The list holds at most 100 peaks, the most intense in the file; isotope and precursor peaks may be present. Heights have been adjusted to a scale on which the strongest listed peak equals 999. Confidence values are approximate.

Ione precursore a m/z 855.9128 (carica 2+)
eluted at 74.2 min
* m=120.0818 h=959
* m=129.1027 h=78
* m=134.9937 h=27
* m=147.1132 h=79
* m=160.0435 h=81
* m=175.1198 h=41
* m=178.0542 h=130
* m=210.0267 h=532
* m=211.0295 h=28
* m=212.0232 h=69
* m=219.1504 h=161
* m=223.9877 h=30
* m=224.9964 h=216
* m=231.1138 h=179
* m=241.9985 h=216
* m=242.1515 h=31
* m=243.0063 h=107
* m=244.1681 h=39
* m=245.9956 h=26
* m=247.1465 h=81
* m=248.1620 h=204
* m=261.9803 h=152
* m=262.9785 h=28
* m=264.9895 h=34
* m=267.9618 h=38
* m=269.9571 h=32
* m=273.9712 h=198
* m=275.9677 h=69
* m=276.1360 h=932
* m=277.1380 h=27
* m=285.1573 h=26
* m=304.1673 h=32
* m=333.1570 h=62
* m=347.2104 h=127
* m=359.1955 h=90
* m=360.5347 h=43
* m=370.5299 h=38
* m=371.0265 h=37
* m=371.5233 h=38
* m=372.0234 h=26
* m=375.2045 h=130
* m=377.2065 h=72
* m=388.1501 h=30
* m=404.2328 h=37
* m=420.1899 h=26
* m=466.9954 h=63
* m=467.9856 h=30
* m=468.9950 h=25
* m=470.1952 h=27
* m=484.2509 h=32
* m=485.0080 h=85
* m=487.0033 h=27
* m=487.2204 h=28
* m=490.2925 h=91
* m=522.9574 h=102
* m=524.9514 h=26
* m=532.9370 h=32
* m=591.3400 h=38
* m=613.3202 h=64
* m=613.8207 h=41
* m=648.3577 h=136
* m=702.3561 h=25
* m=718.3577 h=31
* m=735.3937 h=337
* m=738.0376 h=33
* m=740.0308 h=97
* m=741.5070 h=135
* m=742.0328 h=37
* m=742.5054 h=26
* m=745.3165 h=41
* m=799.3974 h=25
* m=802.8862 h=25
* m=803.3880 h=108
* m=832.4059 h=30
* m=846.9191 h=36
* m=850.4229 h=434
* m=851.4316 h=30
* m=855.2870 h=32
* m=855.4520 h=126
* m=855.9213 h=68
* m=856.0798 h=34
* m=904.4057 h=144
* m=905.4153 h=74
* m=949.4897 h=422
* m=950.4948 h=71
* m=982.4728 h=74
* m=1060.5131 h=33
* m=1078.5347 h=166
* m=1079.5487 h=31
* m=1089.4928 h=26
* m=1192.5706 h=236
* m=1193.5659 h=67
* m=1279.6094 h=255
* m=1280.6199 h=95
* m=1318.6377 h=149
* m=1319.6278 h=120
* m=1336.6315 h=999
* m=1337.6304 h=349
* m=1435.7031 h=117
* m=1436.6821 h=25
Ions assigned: 120.0818 = imm. F | 129.1027 = y1-18 | 147.1132 = y1 | 219.1504 = FV-28 internal | 247.1465 = FV internal | 248.1620 = y2 | 276.1360 = b3 | 277.1380 = b3 isotope | 304.1673 = FVG internal | 347.2104 = a4 | 359.1955 = y3-18 | 375.2045 = b4 | 377.2065 = y3 | 388.1501 = GSNE internal | 490.2925 = y4 | 591.3400 = y5 | 648.3577 = y6 | 718.3577 = y14^2+ | 735.3937 = y7 | 745.3165 = b8-17 | 832.4059 = y8-18 | 846.9191 = prec-18^2+ | 850.4229 = y8 | 851.4316 = y8 isotope | 855.9213 = prec^2+ | 949.4897 = y9 | 950.4948 = y9 isotope | 1060.5131 = y10-18 | 1078.5347 = y10 | 1192.5706 = y11 | 1193.5659 = y11 isotope | 1279.6094 = y12 | 1280.6199 = y12 isotope | 1336.6315 = y13 | 1337.6304 = y13 isotope | 1435.7031 = y14
Putative IDs: {"GAFVGSNEVDSGTLETK": "near certain, 99%"}
PTMs: none; Chemical formula: C72H115N19O29; Calculated mass: 1709.8108 Da; Precursor mass error: +0.1 ppm; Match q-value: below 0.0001

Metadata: The protease used was trypsin. Tandem mass spectra were obtained on Q Exactive.